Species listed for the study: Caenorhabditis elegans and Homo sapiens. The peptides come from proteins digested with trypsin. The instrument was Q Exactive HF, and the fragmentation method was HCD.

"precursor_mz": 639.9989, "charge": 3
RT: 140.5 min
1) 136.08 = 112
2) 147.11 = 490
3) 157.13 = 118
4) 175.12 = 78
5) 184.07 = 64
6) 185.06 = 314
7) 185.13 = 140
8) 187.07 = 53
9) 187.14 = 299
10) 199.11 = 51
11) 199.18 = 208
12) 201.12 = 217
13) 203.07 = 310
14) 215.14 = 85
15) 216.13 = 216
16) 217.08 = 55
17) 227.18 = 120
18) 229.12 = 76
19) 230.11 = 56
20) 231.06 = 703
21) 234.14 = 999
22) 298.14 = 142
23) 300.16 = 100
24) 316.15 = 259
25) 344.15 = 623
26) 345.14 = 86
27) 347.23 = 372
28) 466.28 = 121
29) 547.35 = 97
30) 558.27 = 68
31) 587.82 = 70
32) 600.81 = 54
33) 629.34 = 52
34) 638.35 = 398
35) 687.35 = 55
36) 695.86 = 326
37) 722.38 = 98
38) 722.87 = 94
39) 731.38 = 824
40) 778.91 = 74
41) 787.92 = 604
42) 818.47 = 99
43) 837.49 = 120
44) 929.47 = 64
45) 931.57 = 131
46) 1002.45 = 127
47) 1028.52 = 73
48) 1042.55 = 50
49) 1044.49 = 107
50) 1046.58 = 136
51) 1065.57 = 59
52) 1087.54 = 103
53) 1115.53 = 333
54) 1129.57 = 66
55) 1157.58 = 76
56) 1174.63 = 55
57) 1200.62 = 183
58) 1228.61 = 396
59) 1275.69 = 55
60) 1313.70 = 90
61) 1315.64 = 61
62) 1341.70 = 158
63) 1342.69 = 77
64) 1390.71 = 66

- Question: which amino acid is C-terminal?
  K (lysine).

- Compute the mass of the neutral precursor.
  That works out to 1916.975 Da: (m/z − 1.00728) × 3.

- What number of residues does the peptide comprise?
  The peptide has 17 residues.

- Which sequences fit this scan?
  * DDILADTQDIRDSILSK (secure)

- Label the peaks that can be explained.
  147.11 y1
157.13 int LA-CO
185.13 int LA
187.07 int AD
199.18 int IL-CO
201.12 int SI
203.07 a2
216.13 y2-H2O
217.08 int DT
227.18 int IL
229.12 int DI
230.11 int TQ
231.06 b2
234.14 y2
300.16 int LAD
316.15 a3
344.15 b3
345.14 int DTQ
347.23 y3
466.28 y8++
547.35 y5
587.82 y10++
638.35 y11++
687.35 y12-NH3++
695.86 y12++
722.38 y13-H2O++
722.87 y13-NH3++
731.38 y13++
778.91 y14-H2O++
787.92 y14++
818.47 y7
1046.58 y9
1275.69 y11
1390.71 y12

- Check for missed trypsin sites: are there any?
  Yes: after R11 (1 in all).

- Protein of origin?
  Lipase (lipl-7, O17766, Caenorhabditis elegans), residues 337 to 353.